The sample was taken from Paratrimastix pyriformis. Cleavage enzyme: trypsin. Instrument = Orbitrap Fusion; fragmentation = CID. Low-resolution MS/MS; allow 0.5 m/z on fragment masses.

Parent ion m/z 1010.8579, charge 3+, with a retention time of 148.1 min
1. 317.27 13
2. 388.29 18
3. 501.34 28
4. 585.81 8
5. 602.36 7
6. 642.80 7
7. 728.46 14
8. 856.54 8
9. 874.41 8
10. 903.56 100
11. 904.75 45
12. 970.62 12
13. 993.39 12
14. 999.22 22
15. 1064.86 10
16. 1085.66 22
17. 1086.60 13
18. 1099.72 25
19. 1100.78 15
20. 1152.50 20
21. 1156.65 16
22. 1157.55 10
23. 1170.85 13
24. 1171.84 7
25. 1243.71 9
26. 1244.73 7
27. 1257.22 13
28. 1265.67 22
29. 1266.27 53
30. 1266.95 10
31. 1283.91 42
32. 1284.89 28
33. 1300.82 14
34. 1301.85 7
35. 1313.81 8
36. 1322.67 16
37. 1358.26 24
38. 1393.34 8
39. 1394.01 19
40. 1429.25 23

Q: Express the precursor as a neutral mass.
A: 3029.552 Da, which is the difference m/z − 1.00728 multiplied by 3.

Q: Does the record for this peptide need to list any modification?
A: Yes, the following: a TMT 6/10/11-plex tag on the N-terminus.

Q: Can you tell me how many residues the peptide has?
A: 28 amino acid residues.

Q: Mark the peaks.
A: 317.27 (y(3)), 388.29 (y(4)), 501.34 (y(5)), 728.46 (y(7)), 856.54 (y(8)), 970.62 (y(9)), 1085.66 (y(10)), 1156.65 (y(11)), 1243.71 (y(12)), 1300.82 (y(13)), 874.41 (y(18)++), 1064.86 (y(22)++), 602.36 (b(3)), 903.56 (b(6)), 1099.72 (b(8)), 1170.85 (b(9)), 1283.91 (b(10)), 1152.50 (b(21)++), 1265.67 (b(23)++), 1393.34 (b(26)++), 904.75 (b(6) 13C), 1086.60 (y(10) 13C), 1100.78 (b(8) 13C), 1157.55 (y(11) 13C), 1171.84 (b(9) 13C), 1244.73 (y(12) 13C), 1284.89 (b(10) 13C), 1301.85 (y(13) 13C)

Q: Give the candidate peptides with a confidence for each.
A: [TMT6plex]-MLQMGIPVAISTDGSGSADNQNILAAAR
Confidence: secure